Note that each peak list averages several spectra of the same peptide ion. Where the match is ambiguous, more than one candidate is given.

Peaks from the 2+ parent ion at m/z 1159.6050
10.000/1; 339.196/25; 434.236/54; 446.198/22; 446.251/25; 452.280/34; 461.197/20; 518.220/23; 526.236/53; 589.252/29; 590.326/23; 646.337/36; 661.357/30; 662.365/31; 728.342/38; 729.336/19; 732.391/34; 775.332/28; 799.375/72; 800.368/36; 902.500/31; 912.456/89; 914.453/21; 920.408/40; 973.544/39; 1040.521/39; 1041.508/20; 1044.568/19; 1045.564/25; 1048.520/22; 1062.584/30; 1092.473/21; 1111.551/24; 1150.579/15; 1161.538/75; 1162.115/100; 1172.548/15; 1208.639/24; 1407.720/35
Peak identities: y3 +WTK at 434.236, y5 +GV at 590.326, y6 +A at 661.357, y7 +A at 732.391, y9 +GL at 902.500, y10 +A at 973.544, y11 +A at 1044.568, b5 at 526.236, b7 +TT at 728.342, b8 +A at 799.375, b9 +L at 912.456, b11 +GA at 1040.521, b12 +A at 1111.551, precursor-H2O²⁺ at 1150.579, b7 13C at 729.336, b8 13C at 800.368, b11 13C at 1041.508
Peptide: PADIETTALGAAYAAGLAAGVWTK
Match confidence: 0.99
Mods: none; Chemical formula: C105H164N26O33; Bonds covered: 13 of 23; Residues the ladder does not order: P1-E5, G10-A11, G16-L17, G20-V21, W22-K24

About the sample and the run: Derived from Zea mays. Acquired with CID fragmentation.